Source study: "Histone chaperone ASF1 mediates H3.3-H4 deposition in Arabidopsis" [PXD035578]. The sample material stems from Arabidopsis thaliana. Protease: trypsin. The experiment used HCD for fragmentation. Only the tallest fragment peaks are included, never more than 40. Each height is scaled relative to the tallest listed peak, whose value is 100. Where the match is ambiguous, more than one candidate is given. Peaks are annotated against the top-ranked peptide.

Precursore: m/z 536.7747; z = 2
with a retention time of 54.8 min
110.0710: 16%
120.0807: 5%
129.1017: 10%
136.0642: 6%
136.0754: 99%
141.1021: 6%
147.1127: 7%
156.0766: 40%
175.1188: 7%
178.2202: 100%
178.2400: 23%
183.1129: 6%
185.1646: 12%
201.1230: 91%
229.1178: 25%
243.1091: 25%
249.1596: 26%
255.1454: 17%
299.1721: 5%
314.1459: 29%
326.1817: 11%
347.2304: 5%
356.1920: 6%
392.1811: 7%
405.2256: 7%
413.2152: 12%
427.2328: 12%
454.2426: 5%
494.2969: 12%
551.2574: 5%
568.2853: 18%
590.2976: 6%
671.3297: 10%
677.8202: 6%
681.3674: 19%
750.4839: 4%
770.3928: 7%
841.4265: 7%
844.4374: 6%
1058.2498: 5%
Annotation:
110.07	H immonium
136.08	Y immonium
156.08	y1
201.12	a2
229.12	b2
243.11	int NQ
255.15	y2
299.17	int QAV
314.15	int NQA
326.18	y3
356.19	int INQ
392.18	b3
413.22	int NQAV
427.23	int INQA
454.24	y4
551.26	y5-17
568.29	y5
681.37	y6
844.44	y7
Best match: DLYINQAVH, confident, 99%
Chemical formula: C48H73N13O15 | Bond coverage: 7 of 8 | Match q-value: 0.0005 | Order not shown by the fragments: D1-L2